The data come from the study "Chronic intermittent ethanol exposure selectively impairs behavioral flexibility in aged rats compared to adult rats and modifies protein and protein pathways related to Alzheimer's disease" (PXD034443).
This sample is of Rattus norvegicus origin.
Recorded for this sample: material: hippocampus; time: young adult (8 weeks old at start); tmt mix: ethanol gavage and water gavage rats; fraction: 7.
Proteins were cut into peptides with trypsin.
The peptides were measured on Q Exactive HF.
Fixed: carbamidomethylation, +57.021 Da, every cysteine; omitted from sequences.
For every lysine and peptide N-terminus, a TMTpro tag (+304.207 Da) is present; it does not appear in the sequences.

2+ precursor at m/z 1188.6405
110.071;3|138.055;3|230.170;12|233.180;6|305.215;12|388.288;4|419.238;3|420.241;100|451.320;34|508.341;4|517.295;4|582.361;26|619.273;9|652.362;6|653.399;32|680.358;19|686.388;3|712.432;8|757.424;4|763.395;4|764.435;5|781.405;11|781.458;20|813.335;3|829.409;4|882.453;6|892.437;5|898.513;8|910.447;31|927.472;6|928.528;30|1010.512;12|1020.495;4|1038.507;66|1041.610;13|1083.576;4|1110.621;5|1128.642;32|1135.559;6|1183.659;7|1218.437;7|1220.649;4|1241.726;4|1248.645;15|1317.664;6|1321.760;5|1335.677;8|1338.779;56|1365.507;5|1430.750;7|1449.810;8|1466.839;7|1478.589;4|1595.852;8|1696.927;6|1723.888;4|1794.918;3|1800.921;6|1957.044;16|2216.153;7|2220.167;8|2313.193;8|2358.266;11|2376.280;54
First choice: DPYTEQPISLFQAMK, probability 0.99
Formula: C96[13C]14H172N20[15N]4O31S | Calculated mass: 2375.2692 Da | Precursor error: -1.2 ppm | Share of listed intensity explained: 83% | Bond coverage: 14 of 14 | From protein: Plectin (Plec, P30427) | Organism: Rattus norvegicus
What each peak is: 420.241 (b1); 1038.507 (b6); 1338.779 (y9); 2376.280 (prec); 451.320 (y1); 1128.642 (y7); 653.399 (y3); 910.447 (b5); 928.528 (y5); 582.361 (y2); 781.458 (y4); 680.358 (b3); 1957.044 (y14); 1248.645 (b8); 1041.610 (y6); 1010.512 (a6); 305.215 (tag ion); 781.405 (b4); 619.273 (int(PYTEQ)); 1335.677 (b9); 1449.810 (y10-NH3); 1430.750 (b10-H2O); 1466.839 (y10); 1135.559 (b7); 652.362 (a3); 1317.664 (b9-H2O); 882.453 (a5); 1696.927 (y12); 1110.621 (y7-H2O); 764.435 (y4-NH3); 1321.760 (y9-NH3); 892.437 (b5-H2O); 1723.888 (b12); 763.395 (b4-H2O); 1220.649 (a8); 1020.495 (b6-H2O); 517.295 (b2); 1241.726 (y8); 686.388 (int(PISLFQ)); 1794.918 (b13)